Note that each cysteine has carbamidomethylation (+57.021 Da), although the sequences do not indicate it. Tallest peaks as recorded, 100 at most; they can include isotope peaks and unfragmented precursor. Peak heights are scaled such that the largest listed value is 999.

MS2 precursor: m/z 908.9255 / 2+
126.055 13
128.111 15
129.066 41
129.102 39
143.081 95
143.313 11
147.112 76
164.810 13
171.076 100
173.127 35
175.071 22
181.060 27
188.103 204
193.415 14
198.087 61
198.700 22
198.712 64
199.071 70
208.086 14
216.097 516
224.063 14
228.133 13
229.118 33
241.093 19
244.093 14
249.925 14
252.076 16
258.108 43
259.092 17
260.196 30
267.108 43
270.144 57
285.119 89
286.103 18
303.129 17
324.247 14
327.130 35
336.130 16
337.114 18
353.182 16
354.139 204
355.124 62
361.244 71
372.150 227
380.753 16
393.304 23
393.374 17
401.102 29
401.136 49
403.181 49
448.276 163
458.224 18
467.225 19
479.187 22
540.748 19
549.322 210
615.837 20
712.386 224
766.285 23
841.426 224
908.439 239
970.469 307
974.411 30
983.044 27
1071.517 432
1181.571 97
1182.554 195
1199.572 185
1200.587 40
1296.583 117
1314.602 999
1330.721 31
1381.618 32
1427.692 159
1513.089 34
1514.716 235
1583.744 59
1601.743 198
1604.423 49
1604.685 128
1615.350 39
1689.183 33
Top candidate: NTSSIDQTEEYTSTLK (very strong, 99%)
Chemical formula: C75H121N19O33
Calculated mass: 1815.8374 Da
Explained intensity: 73%
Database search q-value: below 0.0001
Source protein: BCL domain-containing protein (A0A5K4EZG3)
Location: 299-314
Neutral mass: 1815.836 Da
Identified fragments: 147.112 y1+, 260.196 y2+, 361.244 y3+, 448.276 y4+, 549.322 y5+, 712.386 y6+, 841.426 y7+, 970.469 y8+, 1071.517 y9+, 1199.572 y10+, 1314.602 y11+, 1427.692 y12+, 1514.716 y13+, 1601.743 y14+, 216.097 b2+, 303.129 b3+, 129.102 y1-H2O+, 1181.571 y10-H2O+, 1182.554 y10-NH3+, 1296.583 y11-H2O+, 1583.744 y14-H2O+, 198.087 b2-H2O+, 199.071 b2-NH3+, 285.119 b3-H2O+, 286.103 b3-NH3+, 372.150 b4-H2O+, 188.103 a2+, 175.071 internal SS, 229.118 internal ID, 244.093 internal DQ, 259.092 internal EE, 403.181 internal SSID, 458.224 internal IDQT

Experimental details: Origin (species): Schistosoma mansoni. Recorded for this sample: material: esophageal fragment of adult worm; time: adult, 45 days after mouse infection. The protein sample was treated with trypsin for digestion. Acquired on Q Exactive HF.